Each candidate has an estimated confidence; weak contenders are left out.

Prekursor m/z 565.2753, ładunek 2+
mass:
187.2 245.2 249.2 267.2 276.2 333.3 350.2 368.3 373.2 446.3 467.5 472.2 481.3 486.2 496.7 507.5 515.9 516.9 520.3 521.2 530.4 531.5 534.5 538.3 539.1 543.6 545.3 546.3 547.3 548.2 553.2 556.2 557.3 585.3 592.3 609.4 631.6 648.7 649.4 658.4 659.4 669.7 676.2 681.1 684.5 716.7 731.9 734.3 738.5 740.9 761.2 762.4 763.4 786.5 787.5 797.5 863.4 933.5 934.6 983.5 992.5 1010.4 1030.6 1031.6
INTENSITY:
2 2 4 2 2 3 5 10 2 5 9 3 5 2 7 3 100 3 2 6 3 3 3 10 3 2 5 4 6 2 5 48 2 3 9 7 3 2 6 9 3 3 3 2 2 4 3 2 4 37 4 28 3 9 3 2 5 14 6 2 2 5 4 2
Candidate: VYEEAGLTFT
Assignment confidence: almost certain, 99%
Chemical formula: C52H76N10O18 | Calculated mass: 1128.5339 Da | Error: +1.9 ppm | Matched intensity: 37% | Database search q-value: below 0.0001 | Observed mass: 1128.536 Da | Order not shown by the fragments: Y2-E3
Annotation: b2-H2O (245.2); y2-H2O (249.2); y2 (267.2); y3-H2O (350.2); y3 (368.3); y4 (481.3); y5-H2O (520.3); b4 (521.2); y5 (538.3); y5 iso1 (539.1); p-H2O++ (556.2); b5 (592.3); y6 (609.4); b6 (649.4); y7 (738.5); b7 (762.4); b7 iso1 (763.4); b8 (863.4); b9-H2O (992.5); b9 (1010.4); y9 (1030.6); y9 iso1 (1031.6)

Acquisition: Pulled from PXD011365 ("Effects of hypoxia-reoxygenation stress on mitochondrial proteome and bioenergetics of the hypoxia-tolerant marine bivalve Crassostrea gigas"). Origin (species): Magallana gigas. Experimental condition: material: gill mitochondria; extract: phosphoprotein-enriched mitochondrial proteins. Proteins were cut into peptides with trypsin. MS2 resolution: low (0.5 m/z tolerance).